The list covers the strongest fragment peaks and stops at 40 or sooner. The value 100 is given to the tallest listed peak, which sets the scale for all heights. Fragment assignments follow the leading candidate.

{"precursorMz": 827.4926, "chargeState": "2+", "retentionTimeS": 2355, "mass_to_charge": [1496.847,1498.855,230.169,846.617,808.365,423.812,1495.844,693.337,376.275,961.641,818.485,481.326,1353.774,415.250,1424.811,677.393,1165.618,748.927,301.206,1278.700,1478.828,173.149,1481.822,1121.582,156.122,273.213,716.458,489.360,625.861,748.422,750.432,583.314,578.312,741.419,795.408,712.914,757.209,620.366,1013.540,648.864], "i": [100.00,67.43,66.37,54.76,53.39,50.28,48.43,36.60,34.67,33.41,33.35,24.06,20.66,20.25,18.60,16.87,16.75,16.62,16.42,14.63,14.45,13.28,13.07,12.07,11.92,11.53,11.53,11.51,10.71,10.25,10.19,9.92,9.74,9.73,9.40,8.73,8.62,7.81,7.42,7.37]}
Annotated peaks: intact tag (230.169), a1 (273.213), b1 (301.206), y1 (376.275), b2 (415.250), y4^2 (481.326), y2 (489.360), b3 (578.312), b6^2 (583.314), y6^2 (620.366), y7^2 (677.393), b4 (693.337), b5 (808.365), p-H2O^2 (818.485), y3 (846.617), y4 (961.641), b6 (1165.618), b7 (1278.700), y7 (1353.774)
Best match: (+229.16)-ANYDDK(+229.16)LK(+229.16)
Conf.: confident
Elemental formula: C66[13C]12H127N14[15N]3O21
Error: +0.0 ppm
Backbone bonds with an ion: 7 of 7
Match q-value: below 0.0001
Source protein: Sulfotransferase (LOC101091113, A0ABI7XJ22)

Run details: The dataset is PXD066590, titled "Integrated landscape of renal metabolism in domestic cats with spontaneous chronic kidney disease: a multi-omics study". Sample source (organism): Felis catus. Conditions of this sample: material: kidney cortex. Peptides were generated by digestion with trypsin. MS used: Orbitrap Fusion Lumos.